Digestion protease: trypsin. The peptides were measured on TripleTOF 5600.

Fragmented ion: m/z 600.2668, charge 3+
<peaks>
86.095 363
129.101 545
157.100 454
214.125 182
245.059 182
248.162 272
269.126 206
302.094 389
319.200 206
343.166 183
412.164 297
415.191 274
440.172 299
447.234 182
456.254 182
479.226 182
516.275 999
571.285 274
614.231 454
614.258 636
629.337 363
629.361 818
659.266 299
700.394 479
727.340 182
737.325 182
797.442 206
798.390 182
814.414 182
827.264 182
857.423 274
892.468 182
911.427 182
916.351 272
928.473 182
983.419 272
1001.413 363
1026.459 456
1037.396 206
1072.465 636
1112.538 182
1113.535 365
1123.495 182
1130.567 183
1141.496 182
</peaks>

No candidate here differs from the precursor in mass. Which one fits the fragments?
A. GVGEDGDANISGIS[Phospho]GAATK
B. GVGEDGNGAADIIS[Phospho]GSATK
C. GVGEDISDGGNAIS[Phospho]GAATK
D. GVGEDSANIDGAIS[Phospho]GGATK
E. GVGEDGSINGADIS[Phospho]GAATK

Choice C (GVGEDISDGGNAIS[Phospho]GAATK). Matching the b and y ions to the spectrum gives 7 for A, 5 for B, 11 for C, 4 for D and 7 for E.

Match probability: 0.95
Matched peaks: 86.10 imm(L/I), 129.10 a2, 157.10 b2, 248.16 y2, 319.20 y3, 343.17 b4, 440.17 b5-H2O, 516.28 y6-H3PO4, 571.29 b6, 614.26 y6, 629.36 y7-H3PO4, 700.39 y8-H3PO4, 727.34 y7, 798.39 y8, 928.47 y11-H3PO4, 983.42 b11-H2O, 1001.41 b11, 1026.46 y11, 1072.47 b12, 1123.50 y12-H2O, 1130.57 y13-H3PO4, 1141.50 y12